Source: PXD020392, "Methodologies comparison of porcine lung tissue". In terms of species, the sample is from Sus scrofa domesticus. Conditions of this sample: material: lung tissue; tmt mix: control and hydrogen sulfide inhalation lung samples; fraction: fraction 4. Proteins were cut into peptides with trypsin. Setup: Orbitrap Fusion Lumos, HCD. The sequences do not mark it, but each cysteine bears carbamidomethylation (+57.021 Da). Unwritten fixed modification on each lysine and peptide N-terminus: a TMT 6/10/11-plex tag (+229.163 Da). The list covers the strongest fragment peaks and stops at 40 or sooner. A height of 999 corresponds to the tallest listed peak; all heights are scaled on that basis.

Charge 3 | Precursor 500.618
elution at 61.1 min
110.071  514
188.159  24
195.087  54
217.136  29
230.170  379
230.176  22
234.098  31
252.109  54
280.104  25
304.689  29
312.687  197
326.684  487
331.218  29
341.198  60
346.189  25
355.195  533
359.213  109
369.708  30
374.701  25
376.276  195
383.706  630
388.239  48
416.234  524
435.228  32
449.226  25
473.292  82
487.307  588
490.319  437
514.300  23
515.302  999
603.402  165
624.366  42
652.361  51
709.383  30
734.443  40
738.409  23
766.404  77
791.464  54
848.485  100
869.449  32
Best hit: EGVHGGMINK [confident, 99%]
Elemental formula: C59[13C]8H112N16[15N]2O18S
Monoisotopic mass: 1498.8332 Da
Explained intensity: 92%
Bonds covered: 9 of 9
Precursor neutral mass: 1498.832 Da
Peak labels:
y1 376.276
y2 490.319
y3 603.402
y4 734.443
y5 791.464
y6 848.485
b1 359.213
b2 416.234
b3 515.302
b4 652.361
b4++ 326.684
b5 709.383
b5++ 355.195
b6 766.404
b6++ 383.706
b7++ 449.226
y2-NH3 473.292
b5-H2O++ 346.189
b6-H2O++ 374.701
a1 331.218
a2 388.239
a3 487.307
a4 624.366
a6 738.409
internal HG 195.087
internal HGG 252.109
Imm-H 110.071
tag ion 230.170